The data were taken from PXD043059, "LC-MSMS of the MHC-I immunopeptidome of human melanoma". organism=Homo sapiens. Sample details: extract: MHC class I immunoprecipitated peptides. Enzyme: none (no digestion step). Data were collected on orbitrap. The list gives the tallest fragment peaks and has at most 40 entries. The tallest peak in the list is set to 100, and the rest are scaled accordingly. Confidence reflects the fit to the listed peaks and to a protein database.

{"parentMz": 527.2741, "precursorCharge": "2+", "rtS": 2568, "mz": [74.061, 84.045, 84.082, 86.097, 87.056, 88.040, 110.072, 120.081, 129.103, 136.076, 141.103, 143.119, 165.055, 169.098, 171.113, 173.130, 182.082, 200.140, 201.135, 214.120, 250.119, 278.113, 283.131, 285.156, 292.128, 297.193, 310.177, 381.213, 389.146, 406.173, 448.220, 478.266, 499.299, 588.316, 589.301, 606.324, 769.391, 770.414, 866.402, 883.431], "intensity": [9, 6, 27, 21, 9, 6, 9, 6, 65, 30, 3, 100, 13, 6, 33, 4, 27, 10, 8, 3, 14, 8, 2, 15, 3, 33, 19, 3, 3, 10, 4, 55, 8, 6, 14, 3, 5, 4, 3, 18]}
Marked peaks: Q-17 immonium = 84.05, K-17 immonium = 84.08, N immonium = 87.06, Y immonium = 136.08, internal PA-28 = 141.10, a2 = 143.12, internal PA = 169.10, b2 = 171.11, y1 = 182.08, internal AK = 200.14, internal VN = 214.12, internal NY-28 = 250.12, internal NY = 278.11, b3 = 285.16, internal YQ = 292.13, internal PAK = 297.19, y2 = 310.18, y3 = 381.21, internal NYQ = 406.17, b4 = 448.22, y4 = 478.27, y5-17 = 589.30, y5 = 606.32, y6 = 769.39, y7-17 = 866.40, y7 = 883.43
Proposed sequence: AVNYQPAKY [near certain]
Elemental formula: C49H72N12O14; Matched intensity: 74%; Cleavages seen: 7 of 8; Measured neutral mass: 1052.534 Da; Residues whose order the peaks leave open: A1-V2